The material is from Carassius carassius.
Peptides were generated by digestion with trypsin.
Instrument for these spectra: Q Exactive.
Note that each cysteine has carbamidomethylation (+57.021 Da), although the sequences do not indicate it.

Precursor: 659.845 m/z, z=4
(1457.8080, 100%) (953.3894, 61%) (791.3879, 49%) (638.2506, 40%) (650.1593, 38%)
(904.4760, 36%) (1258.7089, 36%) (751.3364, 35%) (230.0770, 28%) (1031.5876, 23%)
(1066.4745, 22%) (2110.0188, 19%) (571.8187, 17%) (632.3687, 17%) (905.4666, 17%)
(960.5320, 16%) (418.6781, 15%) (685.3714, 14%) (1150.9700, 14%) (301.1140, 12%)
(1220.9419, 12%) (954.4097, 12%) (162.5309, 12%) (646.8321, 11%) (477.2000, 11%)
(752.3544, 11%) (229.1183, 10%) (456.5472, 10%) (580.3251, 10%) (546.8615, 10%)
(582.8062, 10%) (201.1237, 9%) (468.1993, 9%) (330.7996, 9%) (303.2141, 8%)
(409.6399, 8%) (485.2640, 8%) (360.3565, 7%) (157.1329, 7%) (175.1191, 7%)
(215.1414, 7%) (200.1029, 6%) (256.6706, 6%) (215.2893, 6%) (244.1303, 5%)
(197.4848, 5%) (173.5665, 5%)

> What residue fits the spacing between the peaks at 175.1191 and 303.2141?
Between the peaks lies a gap of 128.0950, matching lysine (K), for which the residue mass is 128.0950.

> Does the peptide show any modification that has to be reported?
Nope.

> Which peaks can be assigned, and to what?
175.12: y1+; 200.10: int. AQ; 201.12: int. IS; 229.12: int. DL; 303.21: y2+; 468.20: b8-H2O++; 477.20: b8++; 571.82: y10-NH3++; 580.33: y10++; 632.37: y5+; 638.25: b5+; 685.37: y12-NH3++; 751.34: b6+; 953.39: b8+; 960.53: y8+; 1031.59: y9+; 1066.47: b9+; 1258.71: y11+; 1457.81: y13+

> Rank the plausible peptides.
{"NHQEEISDLLAQVQASQITVEKR": "confident, 99%"}

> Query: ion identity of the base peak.
The m/z 1457.8080 peak is y13+, meaning the last 13 residues (AQVQASQITVEKR), charge 1+.

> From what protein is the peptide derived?
Neurofilament medium polypeptide (LOC113038718, A0A6P6J0H0, Carassius auratus), residues 220 to 242 (shared; other genes: 1).

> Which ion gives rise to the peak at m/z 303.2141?
The peak at m/z 303.2141 is assigned to y2+, which represents the last 2 residues (KR), charge 1+.

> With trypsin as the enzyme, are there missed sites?
Yes: after K22 (1 in all).